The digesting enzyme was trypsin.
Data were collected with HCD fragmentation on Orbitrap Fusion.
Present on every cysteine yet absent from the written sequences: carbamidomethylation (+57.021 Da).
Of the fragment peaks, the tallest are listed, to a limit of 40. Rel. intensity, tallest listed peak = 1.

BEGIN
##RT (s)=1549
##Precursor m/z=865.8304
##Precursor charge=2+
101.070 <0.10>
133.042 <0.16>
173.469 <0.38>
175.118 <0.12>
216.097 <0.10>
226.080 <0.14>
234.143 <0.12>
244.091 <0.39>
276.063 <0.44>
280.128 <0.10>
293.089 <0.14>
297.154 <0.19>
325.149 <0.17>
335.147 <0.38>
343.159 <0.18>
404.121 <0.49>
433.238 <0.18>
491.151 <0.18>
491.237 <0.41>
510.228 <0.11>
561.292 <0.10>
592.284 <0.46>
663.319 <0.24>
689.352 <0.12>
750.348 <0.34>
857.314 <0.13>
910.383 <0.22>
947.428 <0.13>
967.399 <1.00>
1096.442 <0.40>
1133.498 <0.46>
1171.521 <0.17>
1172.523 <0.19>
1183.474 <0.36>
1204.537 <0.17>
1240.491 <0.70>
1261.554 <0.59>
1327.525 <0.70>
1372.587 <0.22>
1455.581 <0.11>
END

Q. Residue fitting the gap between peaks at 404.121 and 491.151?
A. The gap amounts to 87.030; the matching residue is serine (S) at residue mass 87.032.

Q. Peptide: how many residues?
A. Length: 16 residues.

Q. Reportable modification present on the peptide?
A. Negative.

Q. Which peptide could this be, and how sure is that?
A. CDQSGSEGCSATGVCR (99%)

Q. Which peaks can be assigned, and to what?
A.
imm(Q) 101.070
a1 133.042
y1 175.118
int. QS 216.097
int. DQ 244.091
b2 276.063
y2 335.147
b3 404.121
b4 491.151
y4 491.237
y5 592.284
y6 663.319
y7 750.348
precursor-NH3++ 857.314
y8 910.383
y9 967.399
y10 1096.442
y11 1183.474
y12 1240.491
y13 1327.525
y14 1455.581

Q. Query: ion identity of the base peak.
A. The peak at m/z 967.399 is assigned to y9, which represents the last 9 residues (GCSATGVCR), charge 1+.

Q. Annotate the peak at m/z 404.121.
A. The annotation at m/z 404.121 is b3, which stands for the first 3 residues (CDQ), charge 1+.

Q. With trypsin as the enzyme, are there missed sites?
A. It has none.